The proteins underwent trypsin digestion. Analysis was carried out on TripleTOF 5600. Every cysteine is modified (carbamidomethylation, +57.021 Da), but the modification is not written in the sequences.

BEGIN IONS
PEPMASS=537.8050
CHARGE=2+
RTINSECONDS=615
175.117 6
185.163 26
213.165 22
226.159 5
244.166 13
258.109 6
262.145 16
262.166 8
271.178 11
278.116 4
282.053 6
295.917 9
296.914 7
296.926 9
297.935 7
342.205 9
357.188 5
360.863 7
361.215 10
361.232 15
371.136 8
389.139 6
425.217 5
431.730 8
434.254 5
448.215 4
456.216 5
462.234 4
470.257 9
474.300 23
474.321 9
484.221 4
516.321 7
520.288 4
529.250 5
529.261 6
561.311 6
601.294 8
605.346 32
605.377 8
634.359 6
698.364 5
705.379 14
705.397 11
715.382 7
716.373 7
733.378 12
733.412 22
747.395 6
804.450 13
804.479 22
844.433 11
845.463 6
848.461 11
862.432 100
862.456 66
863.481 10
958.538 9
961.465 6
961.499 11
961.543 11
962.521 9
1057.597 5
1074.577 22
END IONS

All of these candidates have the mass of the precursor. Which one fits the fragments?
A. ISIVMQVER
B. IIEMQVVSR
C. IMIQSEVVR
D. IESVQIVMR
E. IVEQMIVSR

Choice E (IVEQMIVSR). Ion matches (b and y): 2 for A, 3 for B, 2 for C, 2 for D and 11 for E.

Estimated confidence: confident
Annotation: y1 175.117, a2 185.163, y2 262.145, b3 342.205, y3 361.215, y7++ 431.730, b4 470.257, y4 474.300, b5 601.294, y5 605.346, y6-H2O 715.382, y6-NH3 716.373, y6 733.412, y7-H2O 844.433, y7 862.456, y8 961.499